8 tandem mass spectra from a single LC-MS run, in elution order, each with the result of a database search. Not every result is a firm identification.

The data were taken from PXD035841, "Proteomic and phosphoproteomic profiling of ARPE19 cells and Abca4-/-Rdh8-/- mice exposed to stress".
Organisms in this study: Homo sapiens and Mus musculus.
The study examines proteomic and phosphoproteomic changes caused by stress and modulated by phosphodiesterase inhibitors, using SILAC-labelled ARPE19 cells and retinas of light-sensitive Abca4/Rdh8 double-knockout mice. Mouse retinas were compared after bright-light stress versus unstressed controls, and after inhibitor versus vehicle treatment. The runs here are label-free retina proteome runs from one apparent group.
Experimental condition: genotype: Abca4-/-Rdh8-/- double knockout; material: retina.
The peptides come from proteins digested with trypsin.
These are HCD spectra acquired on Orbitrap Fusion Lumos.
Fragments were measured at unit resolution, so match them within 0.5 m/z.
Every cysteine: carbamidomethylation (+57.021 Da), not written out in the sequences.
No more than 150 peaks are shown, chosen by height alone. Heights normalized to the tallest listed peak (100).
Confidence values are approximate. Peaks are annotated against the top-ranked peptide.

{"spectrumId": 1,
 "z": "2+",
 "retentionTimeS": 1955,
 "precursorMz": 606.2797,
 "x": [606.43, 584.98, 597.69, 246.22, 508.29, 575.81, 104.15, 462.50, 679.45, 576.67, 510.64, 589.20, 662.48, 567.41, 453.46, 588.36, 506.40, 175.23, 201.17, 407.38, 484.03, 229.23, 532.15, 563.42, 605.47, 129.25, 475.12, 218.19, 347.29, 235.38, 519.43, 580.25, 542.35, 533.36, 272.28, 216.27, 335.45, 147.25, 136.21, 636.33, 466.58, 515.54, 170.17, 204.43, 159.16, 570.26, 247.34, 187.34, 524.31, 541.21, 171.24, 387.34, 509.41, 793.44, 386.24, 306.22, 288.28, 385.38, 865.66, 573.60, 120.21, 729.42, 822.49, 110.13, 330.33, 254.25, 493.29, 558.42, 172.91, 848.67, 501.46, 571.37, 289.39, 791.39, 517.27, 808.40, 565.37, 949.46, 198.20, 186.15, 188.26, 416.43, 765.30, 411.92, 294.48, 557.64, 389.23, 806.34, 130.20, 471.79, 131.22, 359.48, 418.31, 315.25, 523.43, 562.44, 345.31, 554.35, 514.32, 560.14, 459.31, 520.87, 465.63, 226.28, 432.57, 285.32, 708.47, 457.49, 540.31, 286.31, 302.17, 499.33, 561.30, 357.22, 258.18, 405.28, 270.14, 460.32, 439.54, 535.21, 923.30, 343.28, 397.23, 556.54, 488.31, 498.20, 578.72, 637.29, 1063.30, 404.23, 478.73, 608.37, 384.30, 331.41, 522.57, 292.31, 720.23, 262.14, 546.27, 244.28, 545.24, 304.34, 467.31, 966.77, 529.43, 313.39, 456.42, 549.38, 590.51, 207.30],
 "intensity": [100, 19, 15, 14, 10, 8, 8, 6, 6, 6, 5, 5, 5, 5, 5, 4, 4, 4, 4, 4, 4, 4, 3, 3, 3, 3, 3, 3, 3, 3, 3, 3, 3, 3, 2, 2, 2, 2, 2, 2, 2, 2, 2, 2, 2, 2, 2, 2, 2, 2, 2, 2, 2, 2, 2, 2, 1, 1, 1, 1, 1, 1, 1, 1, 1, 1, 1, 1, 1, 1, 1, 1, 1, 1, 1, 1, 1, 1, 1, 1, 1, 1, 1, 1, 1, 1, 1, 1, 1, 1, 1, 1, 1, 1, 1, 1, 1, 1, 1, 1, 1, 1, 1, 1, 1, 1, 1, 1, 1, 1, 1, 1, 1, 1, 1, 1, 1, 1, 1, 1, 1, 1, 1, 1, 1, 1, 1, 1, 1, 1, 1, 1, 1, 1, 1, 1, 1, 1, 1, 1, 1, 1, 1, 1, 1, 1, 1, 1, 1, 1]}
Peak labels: 175.23 y1; 218.19 a2; 229.23 b2-NH3; 246.22 b2; 288.28 y2-H2O; 306.22 y2; 347.29 b3; 386.24 b4-H2O; 404.23 b4; 407.38 y3; 484.03 y8++; 508.29 y4; 509.41 y4 isotope; 519.43 b9++; 597.69 p-H2O++; 679.45 y5; 808.40 y6
Match: MNTGEK(carb)TTMR [90%]
Backbone bonds with an ion: 8 of 9
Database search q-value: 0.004
From protein: Syntaxin-binding protein 1 (STXBP1, P61764)
Taxon: Homo sapiens

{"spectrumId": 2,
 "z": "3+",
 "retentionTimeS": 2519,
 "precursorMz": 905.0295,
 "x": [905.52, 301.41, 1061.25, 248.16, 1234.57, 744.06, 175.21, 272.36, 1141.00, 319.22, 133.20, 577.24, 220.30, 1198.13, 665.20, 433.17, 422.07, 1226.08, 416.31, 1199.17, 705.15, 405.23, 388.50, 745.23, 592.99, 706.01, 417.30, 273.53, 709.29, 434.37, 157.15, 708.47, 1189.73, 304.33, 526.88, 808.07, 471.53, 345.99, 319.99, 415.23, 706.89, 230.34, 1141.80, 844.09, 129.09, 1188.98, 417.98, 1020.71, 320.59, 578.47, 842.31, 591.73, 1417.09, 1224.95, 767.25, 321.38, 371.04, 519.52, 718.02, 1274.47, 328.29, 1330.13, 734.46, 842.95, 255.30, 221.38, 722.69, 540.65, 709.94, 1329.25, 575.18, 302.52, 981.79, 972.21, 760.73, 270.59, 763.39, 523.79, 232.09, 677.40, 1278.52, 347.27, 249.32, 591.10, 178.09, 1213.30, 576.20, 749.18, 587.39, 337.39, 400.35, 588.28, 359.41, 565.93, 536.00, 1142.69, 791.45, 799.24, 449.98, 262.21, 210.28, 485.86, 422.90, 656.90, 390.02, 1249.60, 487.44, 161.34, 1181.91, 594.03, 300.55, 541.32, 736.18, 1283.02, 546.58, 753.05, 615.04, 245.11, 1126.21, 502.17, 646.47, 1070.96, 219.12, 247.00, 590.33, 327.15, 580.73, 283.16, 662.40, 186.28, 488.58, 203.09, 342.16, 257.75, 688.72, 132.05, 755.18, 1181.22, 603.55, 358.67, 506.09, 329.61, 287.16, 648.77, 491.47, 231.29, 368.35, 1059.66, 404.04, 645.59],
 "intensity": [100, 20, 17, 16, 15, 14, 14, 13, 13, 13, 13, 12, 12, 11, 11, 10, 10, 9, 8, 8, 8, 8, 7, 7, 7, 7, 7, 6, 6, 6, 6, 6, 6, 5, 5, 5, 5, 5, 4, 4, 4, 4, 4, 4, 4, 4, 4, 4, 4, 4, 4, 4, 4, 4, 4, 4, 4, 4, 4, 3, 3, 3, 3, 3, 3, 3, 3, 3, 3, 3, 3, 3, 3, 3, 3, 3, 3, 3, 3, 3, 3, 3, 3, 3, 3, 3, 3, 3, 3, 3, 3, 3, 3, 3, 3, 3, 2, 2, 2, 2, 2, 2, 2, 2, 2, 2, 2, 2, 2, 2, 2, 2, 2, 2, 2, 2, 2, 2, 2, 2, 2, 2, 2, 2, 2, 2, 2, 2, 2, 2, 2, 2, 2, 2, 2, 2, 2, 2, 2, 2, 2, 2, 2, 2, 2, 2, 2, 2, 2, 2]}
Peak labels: 133.20 a1; 175.21 y1; 248.16 b2; 319.22 b3; 433.17 b4; 575.18 b5-H2O; 577.24 y4; 592.99 b5; 594.03 b5 isotope; 705.15 y5; 709.29 y11++; 744.06 y12++; 753.05 b6; 842.31 y6; 1061.25 y17++; 1141.00 y18++; 1198.13 y19++
Match: CSANCCEDTQASMQQ(deam)VHQCIER [40%]; else CSANCCEDTQASMQ(deam)QVHQCIER [25%]; else CSANCCEDTQASMQQVHQCIER at M+1 [15%]; else CSANCCEDTQASMQQVHQ(deam)CIER [5%]
From protein: Protein FAM136A (Fam136a, Q9CR98)
Taxon: Mus musculus

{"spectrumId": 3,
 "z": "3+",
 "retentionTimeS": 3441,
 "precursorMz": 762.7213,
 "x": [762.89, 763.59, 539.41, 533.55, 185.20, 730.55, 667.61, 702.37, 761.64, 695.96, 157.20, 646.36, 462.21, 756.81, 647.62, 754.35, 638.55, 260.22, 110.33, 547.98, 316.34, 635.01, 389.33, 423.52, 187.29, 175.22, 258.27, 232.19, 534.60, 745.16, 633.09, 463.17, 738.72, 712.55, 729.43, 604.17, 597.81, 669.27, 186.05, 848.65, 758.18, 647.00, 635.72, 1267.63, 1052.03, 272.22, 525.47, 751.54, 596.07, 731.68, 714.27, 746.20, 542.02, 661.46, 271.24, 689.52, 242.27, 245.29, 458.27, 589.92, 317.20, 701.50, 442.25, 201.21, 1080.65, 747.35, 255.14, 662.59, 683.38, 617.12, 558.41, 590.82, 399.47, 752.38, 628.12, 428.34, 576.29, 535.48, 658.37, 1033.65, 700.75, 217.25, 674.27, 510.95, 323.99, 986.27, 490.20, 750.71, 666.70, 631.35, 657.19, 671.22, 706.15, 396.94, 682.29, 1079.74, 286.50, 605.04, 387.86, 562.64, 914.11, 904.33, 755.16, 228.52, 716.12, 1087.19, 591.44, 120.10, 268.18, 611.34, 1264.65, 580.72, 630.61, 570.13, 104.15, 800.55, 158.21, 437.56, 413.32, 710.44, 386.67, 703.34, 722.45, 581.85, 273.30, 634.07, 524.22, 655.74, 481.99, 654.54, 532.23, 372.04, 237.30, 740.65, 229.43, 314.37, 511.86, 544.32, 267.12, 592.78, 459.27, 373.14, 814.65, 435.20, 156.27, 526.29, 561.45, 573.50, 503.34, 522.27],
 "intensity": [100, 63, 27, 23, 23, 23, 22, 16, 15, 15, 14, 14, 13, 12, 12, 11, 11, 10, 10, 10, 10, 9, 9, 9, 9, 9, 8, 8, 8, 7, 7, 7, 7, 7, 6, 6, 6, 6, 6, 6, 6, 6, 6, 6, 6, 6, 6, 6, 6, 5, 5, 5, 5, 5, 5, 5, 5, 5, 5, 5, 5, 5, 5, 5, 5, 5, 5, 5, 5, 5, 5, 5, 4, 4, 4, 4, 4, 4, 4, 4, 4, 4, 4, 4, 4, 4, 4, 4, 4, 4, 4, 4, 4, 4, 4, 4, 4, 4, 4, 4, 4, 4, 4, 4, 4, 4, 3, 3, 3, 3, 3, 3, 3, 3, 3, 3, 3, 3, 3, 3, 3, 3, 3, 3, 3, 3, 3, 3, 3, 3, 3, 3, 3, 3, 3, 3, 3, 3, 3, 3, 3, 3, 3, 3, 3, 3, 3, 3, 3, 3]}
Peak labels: 104.15 immonium M; 110.33 immonium H; 157.20 a2 or y1-H2O; 175.22 y1; 185.20 b2; 316.34 b3; 462.21 y4; 533.55 y5; 534.60 y5 isotope; 539.41 b5-H2O; 604.17 b11++; 646.36 y6; 754.35 b15-H2O++ or b15-NH3++; 756.81 p-H2O+++; 800.55 y16++; 848.65 y8; 1079.74 y11
Match: LAMLQEHVGNLGSSSDLASTVR at M+1 [30%]; else LAMLQEHVGN(deam)LGSSSDLASTVR [30%]; else LAMLQ(deam)EHVGNLGSSSDLASTVR [25%]; else none of these [15%]
From protein: Cytoskeleton-associated protein 4 (Ckap4, Q8BMK4)
Taxon: Mus musculus

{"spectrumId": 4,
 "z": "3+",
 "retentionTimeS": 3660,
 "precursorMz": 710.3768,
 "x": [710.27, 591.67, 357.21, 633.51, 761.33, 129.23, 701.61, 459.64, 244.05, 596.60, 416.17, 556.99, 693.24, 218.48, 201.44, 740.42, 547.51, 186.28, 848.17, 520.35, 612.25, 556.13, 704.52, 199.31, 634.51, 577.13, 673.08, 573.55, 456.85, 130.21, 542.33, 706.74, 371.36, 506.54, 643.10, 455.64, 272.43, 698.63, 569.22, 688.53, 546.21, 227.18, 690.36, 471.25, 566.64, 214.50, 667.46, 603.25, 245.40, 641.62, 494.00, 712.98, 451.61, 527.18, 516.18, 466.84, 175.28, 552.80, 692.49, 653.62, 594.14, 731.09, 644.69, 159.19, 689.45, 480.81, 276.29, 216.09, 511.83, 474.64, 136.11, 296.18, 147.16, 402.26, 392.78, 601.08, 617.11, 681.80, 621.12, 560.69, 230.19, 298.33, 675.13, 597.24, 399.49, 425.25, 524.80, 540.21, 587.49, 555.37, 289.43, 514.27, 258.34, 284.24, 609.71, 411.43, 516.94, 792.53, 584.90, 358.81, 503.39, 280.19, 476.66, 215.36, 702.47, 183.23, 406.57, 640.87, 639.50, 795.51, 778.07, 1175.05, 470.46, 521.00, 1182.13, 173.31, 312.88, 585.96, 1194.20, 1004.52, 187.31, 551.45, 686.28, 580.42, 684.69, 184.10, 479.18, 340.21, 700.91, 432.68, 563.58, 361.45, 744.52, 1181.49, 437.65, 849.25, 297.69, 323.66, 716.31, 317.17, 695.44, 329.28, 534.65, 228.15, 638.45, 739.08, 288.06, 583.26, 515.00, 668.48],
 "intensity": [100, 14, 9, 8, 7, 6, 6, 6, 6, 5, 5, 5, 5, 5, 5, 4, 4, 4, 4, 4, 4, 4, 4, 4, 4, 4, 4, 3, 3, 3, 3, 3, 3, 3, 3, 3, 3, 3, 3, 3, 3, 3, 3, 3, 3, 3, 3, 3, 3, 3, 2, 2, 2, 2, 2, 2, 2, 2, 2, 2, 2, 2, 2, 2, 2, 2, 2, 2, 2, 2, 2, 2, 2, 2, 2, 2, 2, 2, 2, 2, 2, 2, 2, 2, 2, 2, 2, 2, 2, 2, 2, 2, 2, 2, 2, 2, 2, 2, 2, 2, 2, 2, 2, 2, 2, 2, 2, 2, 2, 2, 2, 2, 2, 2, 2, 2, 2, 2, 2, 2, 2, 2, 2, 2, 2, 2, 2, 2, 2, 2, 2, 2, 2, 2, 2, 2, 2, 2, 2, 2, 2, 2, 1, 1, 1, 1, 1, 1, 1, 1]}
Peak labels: 129.23 y1-H2O; 147.16 y1; 201.44 b4++; 216.09 b2; 218.48 y2; 402.26 y4; 459.64 y5; 556.13 b11++; 591.67 b12++; 633.51 y7; 634.51 y7 isotope; 684.69 b14++; 740.42 b7; 761.33 y8
Match: KSQGPLEVAEAAVSQSSGLAAK at M+1 [55%]; else KSQ(deam)GPLEVAEAAVSQSSGLAAK [20%]; else none of these [25%]

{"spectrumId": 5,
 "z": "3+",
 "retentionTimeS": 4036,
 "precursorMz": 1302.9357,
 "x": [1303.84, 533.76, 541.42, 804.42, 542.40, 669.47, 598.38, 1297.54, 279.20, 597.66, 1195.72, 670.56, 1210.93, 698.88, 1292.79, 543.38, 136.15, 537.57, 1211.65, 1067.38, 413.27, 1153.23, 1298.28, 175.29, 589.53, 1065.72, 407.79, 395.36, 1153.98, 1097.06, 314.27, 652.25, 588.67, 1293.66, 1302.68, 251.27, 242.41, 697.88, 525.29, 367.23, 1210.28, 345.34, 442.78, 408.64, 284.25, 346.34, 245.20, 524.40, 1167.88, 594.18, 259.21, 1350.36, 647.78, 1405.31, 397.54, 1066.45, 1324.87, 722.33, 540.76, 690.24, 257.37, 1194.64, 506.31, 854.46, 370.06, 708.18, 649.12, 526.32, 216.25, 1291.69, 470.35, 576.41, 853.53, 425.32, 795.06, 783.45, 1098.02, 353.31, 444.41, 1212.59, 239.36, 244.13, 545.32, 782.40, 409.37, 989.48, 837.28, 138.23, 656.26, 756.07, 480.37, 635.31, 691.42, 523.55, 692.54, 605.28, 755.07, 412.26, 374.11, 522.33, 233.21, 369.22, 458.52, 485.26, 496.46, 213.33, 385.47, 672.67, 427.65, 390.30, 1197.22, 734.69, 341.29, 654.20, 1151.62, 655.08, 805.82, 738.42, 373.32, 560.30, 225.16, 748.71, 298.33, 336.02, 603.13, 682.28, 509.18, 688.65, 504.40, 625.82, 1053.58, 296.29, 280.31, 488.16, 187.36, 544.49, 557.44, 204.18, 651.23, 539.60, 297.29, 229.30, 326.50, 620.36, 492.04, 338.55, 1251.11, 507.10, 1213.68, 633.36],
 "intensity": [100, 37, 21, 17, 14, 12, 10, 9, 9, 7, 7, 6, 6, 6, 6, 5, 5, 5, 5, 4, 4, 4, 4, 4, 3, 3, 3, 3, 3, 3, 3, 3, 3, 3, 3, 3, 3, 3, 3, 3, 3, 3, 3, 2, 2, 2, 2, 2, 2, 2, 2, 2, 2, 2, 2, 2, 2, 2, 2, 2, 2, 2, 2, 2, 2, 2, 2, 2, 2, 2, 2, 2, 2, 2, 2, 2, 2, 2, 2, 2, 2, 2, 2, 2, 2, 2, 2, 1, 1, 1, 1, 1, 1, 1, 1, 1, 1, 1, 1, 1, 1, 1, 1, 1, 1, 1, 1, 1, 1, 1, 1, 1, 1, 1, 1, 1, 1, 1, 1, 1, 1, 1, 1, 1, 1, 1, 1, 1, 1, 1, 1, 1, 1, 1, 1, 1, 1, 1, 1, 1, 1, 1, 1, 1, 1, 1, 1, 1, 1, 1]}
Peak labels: 136.15 immonium Y; 175.29 y1; 279.20 b2; 345.34 y3; 444.41 y4; 533.76 y10++; 541.42 y5; 651.23 b6; 669.47 y6; 670.56 y6 isotope; 804.42 y15++; 837.28 b8; 1065.72 y10; 1298.28 b23-H2O++
Match: YDEEGGGEEDQDYDLSQLQQPDTVEPDAIKPVGIR at M+1 [75%]; else none of these [25%]

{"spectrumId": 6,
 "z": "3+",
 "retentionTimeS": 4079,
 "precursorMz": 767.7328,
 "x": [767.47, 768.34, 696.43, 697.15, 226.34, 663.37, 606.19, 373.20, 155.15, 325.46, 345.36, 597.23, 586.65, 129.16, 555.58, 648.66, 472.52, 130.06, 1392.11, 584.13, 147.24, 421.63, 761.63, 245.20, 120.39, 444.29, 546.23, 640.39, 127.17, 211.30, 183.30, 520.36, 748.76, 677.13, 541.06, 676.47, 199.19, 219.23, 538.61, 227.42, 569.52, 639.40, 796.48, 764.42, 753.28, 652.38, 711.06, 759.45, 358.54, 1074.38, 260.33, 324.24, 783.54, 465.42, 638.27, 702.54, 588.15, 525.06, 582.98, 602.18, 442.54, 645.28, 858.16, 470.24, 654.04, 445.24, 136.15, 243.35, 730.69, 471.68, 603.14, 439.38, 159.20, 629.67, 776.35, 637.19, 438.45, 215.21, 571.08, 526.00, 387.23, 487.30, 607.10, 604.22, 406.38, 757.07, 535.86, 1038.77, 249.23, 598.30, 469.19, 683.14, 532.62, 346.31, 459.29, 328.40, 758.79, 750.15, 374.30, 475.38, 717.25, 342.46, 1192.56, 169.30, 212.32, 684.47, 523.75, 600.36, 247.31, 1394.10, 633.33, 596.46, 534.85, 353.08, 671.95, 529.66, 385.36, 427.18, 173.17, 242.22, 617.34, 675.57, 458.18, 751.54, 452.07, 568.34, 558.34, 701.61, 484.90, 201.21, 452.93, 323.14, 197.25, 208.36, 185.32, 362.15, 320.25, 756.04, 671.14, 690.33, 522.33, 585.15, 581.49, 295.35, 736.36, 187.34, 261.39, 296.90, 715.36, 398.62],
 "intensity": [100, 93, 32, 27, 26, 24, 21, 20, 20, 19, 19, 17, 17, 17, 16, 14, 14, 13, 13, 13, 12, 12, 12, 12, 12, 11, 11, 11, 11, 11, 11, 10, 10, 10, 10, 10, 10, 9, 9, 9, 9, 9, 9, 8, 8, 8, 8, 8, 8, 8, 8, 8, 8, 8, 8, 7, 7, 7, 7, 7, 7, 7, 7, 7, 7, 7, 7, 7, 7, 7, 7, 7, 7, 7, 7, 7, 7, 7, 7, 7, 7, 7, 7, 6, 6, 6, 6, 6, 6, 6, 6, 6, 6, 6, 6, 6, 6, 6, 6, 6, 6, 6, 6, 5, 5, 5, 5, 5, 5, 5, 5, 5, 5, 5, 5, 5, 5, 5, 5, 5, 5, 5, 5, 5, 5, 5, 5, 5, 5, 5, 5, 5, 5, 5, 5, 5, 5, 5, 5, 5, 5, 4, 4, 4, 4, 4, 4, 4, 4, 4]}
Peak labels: 120.39 immonium F; 127.17 a2; 147.24 y1; 155.15 b2; 226.34 b3; 373.20 b4; 374.30 b4 isotope; 472.52 b5; 569.52 b6-NH3; 586.65 b6; 696.43 y11++; 748.76 y19+++; 753.28 y12++; 761.63 p-H2O+++; 858.16 y14++; 1392.11 y11
Match: GPAFVNPLIPENKEEEELFK at M+1 [90%]
Backbone bonds with an ion: 9 of 19
From protein: Acyl-coenzyme A thioesterase 9, mitochondrial (Acot9, Q9R0X4)
Taxon: Mus musculus

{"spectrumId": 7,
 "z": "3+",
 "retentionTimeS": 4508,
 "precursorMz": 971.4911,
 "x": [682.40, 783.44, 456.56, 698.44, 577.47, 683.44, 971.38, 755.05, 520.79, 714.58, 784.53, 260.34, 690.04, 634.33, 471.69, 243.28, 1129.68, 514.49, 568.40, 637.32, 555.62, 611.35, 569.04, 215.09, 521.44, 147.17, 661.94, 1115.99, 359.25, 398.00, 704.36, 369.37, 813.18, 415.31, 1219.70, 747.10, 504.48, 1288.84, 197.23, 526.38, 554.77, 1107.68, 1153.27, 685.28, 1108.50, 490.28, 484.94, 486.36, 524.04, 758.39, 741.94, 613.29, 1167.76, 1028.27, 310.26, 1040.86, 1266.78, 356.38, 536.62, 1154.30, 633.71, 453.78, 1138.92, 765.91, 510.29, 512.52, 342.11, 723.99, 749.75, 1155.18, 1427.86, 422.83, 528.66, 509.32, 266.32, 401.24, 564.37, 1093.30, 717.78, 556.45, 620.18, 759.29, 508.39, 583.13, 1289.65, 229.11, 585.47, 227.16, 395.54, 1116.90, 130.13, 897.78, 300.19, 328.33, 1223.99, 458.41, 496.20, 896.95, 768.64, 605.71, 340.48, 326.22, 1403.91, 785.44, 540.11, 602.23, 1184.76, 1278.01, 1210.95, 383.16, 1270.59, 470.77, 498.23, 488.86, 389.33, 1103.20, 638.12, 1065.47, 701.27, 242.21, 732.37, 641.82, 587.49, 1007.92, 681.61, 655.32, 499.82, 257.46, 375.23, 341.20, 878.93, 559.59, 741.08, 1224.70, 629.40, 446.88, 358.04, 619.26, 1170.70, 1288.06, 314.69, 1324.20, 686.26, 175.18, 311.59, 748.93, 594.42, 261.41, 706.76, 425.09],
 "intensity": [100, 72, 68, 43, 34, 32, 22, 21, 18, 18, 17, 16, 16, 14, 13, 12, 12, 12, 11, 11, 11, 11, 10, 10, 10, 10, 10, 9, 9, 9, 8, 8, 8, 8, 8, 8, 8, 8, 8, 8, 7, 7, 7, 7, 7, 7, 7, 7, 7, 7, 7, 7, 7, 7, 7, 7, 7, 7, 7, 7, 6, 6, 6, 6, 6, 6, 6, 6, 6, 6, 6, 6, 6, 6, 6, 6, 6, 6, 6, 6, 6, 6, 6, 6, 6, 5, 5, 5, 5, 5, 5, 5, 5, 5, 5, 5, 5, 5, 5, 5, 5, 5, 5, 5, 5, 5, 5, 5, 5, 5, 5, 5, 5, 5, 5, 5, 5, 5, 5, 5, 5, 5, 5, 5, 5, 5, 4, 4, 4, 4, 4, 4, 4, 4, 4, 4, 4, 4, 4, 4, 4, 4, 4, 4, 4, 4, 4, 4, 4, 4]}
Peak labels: 147.17 y1; 243.28 y2-NH3; 260.34 y2; 266.32 b2; 359.25 y3; 456.56 y4; 514.49 y9++; 520.79 b8++; 526.38 b4; 568.40 y5-NH3 or b9-H2O++; 577.47 b9++; 585.47 y5; 637.32 b5-NH3; 638.12 b5-NH3 isotope; 682.40 y6; 683.44 y6 isotope; 698.44 b11++; 755.05 b12++; 783.44 y7 or b6; 1115.99 b18++; 1129.68 y19++; 1219.70 b20-H2O++; 1266.78 b10; 1288.84 y11; 1289.65 y11 isotope
Match: QHFIQEEQILEIDCTMLTPEPVLK at M+1 [70%]; else none of these [30%]

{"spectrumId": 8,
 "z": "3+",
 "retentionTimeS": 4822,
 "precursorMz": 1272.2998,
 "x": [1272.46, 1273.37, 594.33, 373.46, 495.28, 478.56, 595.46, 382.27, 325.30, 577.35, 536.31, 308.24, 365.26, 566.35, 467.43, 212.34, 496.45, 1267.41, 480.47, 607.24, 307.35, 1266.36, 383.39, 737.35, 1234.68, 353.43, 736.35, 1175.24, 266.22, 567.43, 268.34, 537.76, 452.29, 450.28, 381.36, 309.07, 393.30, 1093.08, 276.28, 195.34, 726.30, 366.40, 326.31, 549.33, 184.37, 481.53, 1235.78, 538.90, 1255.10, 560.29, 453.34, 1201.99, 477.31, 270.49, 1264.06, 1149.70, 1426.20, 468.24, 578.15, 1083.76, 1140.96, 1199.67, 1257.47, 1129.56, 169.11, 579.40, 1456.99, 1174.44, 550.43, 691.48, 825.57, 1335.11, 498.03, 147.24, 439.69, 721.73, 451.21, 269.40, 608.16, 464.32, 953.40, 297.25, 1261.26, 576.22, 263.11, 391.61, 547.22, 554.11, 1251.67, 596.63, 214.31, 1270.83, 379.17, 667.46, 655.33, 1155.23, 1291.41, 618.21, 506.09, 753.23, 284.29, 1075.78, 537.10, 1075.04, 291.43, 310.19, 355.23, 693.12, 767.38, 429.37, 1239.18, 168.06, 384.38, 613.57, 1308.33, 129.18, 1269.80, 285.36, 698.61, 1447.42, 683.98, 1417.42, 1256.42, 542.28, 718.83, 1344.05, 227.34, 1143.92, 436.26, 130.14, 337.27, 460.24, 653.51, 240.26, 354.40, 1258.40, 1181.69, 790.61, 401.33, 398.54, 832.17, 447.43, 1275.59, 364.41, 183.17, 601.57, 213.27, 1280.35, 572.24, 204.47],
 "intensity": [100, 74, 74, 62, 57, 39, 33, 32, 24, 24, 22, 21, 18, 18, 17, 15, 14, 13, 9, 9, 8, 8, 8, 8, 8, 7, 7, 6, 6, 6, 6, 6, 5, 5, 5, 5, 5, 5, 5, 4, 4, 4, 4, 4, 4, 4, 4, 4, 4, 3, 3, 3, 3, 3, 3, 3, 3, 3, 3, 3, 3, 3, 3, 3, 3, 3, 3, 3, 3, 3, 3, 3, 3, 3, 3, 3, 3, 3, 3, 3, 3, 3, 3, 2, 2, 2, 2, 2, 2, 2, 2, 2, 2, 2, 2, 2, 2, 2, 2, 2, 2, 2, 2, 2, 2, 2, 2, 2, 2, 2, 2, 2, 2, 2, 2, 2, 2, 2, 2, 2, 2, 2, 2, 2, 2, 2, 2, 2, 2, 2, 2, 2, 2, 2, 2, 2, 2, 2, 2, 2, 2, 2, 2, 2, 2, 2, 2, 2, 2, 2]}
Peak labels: 147.24 y1; 212.34 b2; 276.28 y2; 297.25 a3; 307.35 b3-H2O; 308.24 b3-NH3; 325.30 b3; 365.26 b4-NH3; 366.40 b4-NH3 isotope; 373.46 y3; 382.27 b4; 383.39 b4 isotope; 467.43 a5; 495.28 b5; 496.45 b5 isotope; 536.31 y4; 566.35 a6; 577.35 b6-NH3; 578.15 b6-NH3 isotope; 594.33 b6; 595.46 b6 isotope; 607.24 y5; 608.16 y5 isotope; 691.48 b7; 736.35 y6; 790.61 b8; 1234.68 y33+++; 1266.36 p-H2O+++
Match: NPLGLVPVLENSQ(deam)GHLVTESVITCEYLDEAYPEK [40%]; else NPLGLVPVLEN(deam)SQGHLVTESVITCEYLDEAYPEK [30%]; else none of these [30%]